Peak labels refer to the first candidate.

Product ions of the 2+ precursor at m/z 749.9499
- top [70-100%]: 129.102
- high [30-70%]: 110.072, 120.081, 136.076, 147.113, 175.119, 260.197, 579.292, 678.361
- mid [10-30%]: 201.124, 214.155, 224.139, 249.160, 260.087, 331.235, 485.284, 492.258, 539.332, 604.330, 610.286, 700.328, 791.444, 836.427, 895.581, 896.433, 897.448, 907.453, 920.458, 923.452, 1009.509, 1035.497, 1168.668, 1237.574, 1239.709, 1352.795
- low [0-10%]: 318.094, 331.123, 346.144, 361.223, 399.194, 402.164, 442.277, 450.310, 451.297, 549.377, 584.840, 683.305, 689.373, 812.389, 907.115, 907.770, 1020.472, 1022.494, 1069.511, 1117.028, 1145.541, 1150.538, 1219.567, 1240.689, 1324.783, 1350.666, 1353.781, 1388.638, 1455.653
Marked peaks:
- 147.113: y1
- 260.197: y2
- 331.235: y3
- 604.330: y6
- 895.581: b8
- 1168.668: b11
- 584.840: b11^2+
- 1239.709: b12
- 1352.795: b13
- 129.102: y1-H2O
Call: LRNILSVVGTDALK
Confidence: strong, 90%
Chemical formula: C66H119N19O20 | Mass error: -1.8 ppm | Cleavages seen: 4 of 13 | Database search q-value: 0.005 | Precursor neutral mass: 1497.885 Da | Residues the ladder does not order: L1-V8, G9-D11

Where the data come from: organism=Mus musculus. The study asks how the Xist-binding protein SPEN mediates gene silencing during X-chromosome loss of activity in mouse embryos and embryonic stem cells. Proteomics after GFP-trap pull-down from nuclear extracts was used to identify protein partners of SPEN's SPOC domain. Proteolysis was carried out with trypsin. Peptides were fragmented with HCD and the spectra were recorded on Q Exactive HF-X.